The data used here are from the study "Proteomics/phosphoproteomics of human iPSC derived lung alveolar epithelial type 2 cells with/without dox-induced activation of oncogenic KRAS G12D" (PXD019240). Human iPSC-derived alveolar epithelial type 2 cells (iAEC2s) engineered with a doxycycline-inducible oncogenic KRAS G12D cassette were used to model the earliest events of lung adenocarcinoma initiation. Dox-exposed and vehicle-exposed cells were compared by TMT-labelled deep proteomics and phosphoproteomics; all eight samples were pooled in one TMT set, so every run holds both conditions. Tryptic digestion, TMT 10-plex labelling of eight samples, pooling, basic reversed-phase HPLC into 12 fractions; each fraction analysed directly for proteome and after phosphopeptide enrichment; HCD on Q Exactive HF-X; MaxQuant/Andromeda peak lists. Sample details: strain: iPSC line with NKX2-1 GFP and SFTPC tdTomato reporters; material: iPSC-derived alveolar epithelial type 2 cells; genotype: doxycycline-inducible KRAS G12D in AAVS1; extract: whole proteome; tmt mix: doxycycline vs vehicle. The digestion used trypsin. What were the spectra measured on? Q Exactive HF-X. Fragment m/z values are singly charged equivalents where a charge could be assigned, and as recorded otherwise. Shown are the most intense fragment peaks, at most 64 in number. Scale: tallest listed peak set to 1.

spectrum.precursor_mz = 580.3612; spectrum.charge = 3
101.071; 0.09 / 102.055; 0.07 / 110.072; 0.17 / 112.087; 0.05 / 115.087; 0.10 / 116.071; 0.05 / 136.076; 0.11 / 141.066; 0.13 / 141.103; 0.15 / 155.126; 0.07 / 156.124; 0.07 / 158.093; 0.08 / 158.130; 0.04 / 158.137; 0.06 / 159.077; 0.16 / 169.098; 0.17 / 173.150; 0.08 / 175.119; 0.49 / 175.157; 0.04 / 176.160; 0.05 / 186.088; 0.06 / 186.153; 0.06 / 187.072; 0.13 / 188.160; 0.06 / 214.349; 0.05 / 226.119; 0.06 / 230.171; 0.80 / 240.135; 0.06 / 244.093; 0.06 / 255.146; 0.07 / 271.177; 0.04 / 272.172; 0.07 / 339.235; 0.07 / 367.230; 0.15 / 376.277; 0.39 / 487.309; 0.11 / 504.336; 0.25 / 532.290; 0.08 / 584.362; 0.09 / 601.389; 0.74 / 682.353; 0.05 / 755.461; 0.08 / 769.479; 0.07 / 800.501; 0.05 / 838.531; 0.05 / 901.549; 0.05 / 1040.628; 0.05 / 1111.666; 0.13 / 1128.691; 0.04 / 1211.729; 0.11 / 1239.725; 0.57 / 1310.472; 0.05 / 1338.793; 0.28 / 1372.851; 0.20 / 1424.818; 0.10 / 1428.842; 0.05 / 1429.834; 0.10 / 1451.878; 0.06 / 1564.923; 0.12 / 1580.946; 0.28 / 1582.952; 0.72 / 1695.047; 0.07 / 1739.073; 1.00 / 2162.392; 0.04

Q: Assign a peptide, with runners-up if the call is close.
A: {"(tmt)-HNK(tmt)TTAQVLIR": "very strong"}

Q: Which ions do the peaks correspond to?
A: imm. Q (101.071), imm. H (110.072), imm. R-NH3 (112.087), y1-NH3 (158.093), y1 (175.119), tag ion (230.171), y2-NH3 (271.177), a1 (339.235), b1 (367.230), y7 (800.501), b3 (838.531), y8 (901.549), b5 (1040.628), b6 (1111.666), a7 (1211.729), b7 (1239.725), b8 (1338.793), y10 (1372.851), b9 (1451.878), parent (1739.073)

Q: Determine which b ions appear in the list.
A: b1, b3, b5, b6, b7, b8 and b9.

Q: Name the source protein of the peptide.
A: Aldo-keto reductase family 1 member B1 (AKR1B1, P15121), residues 241 to 251.

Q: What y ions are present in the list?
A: y1, y7, y8 and y10.

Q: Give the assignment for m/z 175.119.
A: That peak, m/z 175.119, is y1: the last residue (R), charge 1+.